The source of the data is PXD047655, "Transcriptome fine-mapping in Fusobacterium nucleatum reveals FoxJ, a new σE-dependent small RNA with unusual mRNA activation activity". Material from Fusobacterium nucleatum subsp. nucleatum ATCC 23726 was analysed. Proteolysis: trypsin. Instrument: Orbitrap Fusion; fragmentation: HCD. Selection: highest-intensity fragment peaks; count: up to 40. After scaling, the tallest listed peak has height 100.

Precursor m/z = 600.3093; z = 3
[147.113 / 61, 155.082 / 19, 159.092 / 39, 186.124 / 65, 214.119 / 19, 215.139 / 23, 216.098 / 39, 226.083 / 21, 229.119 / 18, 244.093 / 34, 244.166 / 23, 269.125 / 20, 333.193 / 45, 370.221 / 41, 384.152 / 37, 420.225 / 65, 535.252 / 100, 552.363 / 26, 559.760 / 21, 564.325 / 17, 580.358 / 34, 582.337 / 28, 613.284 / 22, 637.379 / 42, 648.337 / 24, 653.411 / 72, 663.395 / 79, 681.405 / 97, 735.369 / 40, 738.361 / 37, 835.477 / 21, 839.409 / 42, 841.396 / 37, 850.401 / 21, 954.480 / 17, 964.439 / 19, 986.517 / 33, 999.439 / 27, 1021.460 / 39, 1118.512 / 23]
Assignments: 535.25 [y4+], 681.41 [b7+], 663.40 [b7-H2O+], 653.41 [a7+], 186.12 [a3+], 420.23 [y3+], 147.11 [y1+], 333.19 [y2+], 370.22 [b4+], 735.37 [y6+], 159.09 [W immonium], 1021.46 [y9+], 384.15 [PGND internal], 580.36 [b6+], 552.36 [a6+], 648.34 [y5+], 215.14 [LT internal], 1118.51 [y10+], 850.40 [y7+], 559.76 [y10++], 835.48 [b9+], 269.13 [PGN internal], 964.44 [y8+], 214.12 [b3+], 155.08 [PG internal], 229.12 [LN(+0.98) internal]
First choice: VGGRPLTPGNDSLN(+0.98)SWK
Conf.: secure, 99%
Modified residues: deamidation on N14; Formula: C78H123N23O26; Precursor mass error: +2.8 ppm; Protein: Outer membrane autotransporter barrel domain protein (HMPREF0397_0489, D5RBA4); Protein's organism: Fusobacterium nucleatum; Precursor neutral mass: 1797.906 Da